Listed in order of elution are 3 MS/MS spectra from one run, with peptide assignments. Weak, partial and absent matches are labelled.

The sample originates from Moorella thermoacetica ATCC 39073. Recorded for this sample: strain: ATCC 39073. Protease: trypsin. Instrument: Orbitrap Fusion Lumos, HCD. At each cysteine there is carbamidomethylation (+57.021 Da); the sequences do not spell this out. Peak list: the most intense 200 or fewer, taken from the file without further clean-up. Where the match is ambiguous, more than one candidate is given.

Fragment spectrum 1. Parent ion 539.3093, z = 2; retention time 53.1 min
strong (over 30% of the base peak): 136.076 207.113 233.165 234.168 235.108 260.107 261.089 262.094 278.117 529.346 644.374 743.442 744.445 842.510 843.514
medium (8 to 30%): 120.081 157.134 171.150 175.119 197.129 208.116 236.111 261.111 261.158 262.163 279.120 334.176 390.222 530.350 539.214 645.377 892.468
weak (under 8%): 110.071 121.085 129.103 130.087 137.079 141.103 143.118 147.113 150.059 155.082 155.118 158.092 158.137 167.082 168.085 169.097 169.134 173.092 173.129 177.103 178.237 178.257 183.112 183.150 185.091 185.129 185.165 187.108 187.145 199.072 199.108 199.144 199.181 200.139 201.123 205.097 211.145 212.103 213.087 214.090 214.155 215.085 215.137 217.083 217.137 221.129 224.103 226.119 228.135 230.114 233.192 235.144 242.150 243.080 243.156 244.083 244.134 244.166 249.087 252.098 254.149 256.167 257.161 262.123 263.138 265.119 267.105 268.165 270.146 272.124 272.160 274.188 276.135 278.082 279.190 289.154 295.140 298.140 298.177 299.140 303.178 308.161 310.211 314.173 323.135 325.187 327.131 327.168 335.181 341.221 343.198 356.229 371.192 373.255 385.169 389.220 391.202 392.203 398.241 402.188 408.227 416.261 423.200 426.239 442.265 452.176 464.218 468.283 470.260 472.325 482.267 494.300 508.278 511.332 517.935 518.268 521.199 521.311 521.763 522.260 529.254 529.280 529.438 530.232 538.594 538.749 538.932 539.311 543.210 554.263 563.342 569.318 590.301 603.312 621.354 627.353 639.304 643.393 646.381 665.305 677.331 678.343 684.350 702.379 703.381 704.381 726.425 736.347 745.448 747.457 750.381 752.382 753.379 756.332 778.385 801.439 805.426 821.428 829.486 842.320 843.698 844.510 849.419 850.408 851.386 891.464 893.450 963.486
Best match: AYVVDGVVVR with an M+1 precursor - firm, 99%
Modifications: none
Monoisotopic mass: 1075.6026 Da
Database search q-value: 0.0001
Ions assigned:
- 743.44: y7
- 207.11: a2
- 644.37: y6
- 235.11: b2
- 842.51: y8
- 529.35: y5
- 136.08: immonium Y
- 744.45: y7 isotope
- 843.51: y8 isotope
- 645.38: y6 isotope
- 334.18: b3
- 530.35: y5 isotope
- 175.12: y1
- 171.15: internal VV-CO
- 208.12: a2 isotope
- 236.11: b2 isotope
- 373.26: y3
- 371.19: internal VVDG
- 199.14: internal VV
- 235.14: internal YV-CO
- 272.12: internal VDG
- 335.18: b3 isotope
- 274.19: y2
- 257.16: y2-NH3
- 472.33: y4
- 314.17: internal VVD
- 137.08: immonium Y isotope
- 263.14: internal YV
- 158.09: y1-NH3
- 745.45: y7 2nd isotope
- 356.23: y3-NH3
- 256.17: internal GVV
- 646.38: y6 2nd isotope
- 844.51: y8 2nd isotope
- 627.35: y6-NH3

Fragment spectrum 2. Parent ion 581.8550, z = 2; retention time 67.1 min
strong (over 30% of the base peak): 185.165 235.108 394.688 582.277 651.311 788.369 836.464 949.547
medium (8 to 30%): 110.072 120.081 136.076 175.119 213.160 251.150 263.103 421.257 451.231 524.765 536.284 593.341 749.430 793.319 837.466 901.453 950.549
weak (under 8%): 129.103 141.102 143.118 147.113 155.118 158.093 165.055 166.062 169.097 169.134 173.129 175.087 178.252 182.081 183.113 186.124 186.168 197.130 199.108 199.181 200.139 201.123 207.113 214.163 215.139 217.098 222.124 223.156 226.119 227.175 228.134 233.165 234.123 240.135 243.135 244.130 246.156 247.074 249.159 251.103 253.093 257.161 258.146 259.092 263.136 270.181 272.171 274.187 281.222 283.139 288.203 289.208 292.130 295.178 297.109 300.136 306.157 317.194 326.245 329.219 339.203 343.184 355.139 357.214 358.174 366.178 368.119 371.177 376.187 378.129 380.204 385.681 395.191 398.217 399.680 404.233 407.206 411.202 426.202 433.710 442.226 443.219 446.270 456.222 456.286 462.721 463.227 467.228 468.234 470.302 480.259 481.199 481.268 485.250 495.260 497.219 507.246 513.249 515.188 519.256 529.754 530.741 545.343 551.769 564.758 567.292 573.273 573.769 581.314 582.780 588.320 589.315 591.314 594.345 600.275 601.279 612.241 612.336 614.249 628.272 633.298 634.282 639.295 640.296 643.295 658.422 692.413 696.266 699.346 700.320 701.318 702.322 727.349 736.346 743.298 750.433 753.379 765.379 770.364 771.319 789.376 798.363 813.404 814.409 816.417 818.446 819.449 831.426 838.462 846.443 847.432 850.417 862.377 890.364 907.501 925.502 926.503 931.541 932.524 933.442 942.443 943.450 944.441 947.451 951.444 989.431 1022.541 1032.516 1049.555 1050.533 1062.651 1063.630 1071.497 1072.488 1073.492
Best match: VLISGVIYAAR with an M+1 precursor - firm, 99%
Modifications: none
Monoisotopic mass: 1160.6917 Da
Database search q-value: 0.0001
Ions assigned:
- 836.46: y8
- 185.17: a2
- 949.55: y9
- 213.16: b2
- 837.47: y8 isotope
- 175.12: y1
- 950.55: y9 isotope
- 749.43: y7
- 593.34: y5
- 136.08: immonium Y
- 750.43: y7 isotope
- 240.14: internal ISG-H2O
- 480.26: y4
- 357.21: internal ISGV
- 594.35: y5 isotope
- 186.17: a2 isotope
- 692.41: y6
- 158.09: y1-NH3
- 214.16: b2 isotope
- 244.13: internal SGV
- 838.46: y8 2nd isotope
- 463.23: y4-NH3
- 818.45: y8-H2O
- 226.12: internal SGV-H2O
- 326.25: b3
- 317.19: y3
- 932.52: y9-NH3
- 258.15: internal ISG
- 931.54: y9-H2O
- 270.18: internal GVI
- 246.16: y2
- 470.30: b5
- 819.45: y8-H2O isotope

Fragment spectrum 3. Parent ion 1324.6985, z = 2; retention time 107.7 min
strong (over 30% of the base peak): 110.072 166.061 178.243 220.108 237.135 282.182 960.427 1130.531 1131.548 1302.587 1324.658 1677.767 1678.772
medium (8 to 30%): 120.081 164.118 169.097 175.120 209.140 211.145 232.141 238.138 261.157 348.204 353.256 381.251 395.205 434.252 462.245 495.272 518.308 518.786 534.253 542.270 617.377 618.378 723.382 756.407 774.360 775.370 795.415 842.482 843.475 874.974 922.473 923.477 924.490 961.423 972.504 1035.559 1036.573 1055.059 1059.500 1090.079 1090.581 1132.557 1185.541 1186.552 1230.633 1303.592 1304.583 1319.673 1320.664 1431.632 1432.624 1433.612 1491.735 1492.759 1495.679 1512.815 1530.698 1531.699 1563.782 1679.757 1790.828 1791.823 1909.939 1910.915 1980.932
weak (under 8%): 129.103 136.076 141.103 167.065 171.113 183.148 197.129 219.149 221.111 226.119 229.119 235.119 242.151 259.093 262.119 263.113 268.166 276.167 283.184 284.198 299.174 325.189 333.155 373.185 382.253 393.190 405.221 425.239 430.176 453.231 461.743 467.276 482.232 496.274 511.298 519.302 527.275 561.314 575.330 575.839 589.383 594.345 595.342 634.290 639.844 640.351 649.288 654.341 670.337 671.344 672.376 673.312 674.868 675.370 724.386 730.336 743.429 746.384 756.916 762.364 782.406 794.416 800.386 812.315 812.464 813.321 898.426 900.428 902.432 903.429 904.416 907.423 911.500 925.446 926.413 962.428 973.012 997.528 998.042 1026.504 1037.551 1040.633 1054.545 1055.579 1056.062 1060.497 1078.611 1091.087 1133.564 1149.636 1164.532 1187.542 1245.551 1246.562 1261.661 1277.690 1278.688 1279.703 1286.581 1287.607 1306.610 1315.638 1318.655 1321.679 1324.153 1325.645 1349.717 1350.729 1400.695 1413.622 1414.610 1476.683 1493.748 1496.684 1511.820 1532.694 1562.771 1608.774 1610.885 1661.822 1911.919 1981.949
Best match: GILVNAVAPGFITTEMTAVLDEETR with an M+1 precursor - tentative, 40%
Ions assigned:
- 1909.94: y17
- 120.08: immonium F
- 534.25: y4
- 175.12: y1
- 1230.63: y23-NH3++
- 1980.93: y18
- 1495.68: y13
- 284.20: b3
- 1981.95: y18 isotope
- 1608.77: y14
- 171.11: b2
- 276.17: y2
- 898.43: y16-NH3++
- 762.36: y6
- 649.29: y5
- 1496.68: y13 isotope